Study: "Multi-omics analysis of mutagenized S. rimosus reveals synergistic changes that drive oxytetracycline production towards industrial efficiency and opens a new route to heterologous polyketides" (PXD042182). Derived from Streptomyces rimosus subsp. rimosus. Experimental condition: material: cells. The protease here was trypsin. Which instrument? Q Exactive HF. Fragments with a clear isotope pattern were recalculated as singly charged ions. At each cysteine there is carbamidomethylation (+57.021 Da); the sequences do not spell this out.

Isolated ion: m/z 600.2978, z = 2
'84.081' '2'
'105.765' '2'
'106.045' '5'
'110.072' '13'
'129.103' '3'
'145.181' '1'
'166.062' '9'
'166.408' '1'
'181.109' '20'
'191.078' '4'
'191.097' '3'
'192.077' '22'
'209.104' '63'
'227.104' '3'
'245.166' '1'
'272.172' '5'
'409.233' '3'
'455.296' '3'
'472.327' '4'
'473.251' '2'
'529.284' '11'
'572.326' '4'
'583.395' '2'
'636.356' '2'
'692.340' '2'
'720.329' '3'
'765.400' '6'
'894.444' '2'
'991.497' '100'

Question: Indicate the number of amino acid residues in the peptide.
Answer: It contains 10 residues.

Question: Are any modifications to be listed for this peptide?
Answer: Nope.

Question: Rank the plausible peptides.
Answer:
1. AHPEEQVHPR [confident, 99%]

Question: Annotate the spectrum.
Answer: 272.172 [y2], 409.233 [y3], 636.356 [y5], 765.400 [y6], 894.444 [y7], 991.497 [y8], 209.104 [b2], 181.109 [a2], 227.104 [internal-PE], 720.329 [internal-PEEQVH], 110.072 [imm. H]

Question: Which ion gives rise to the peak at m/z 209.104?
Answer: m/z 209.104 is b2: the first 2 residues (AH), charge 1+.

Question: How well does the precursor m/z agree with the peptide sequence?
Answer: By calculation the m/z is 600.2994, which means an error of -2.7 ppm.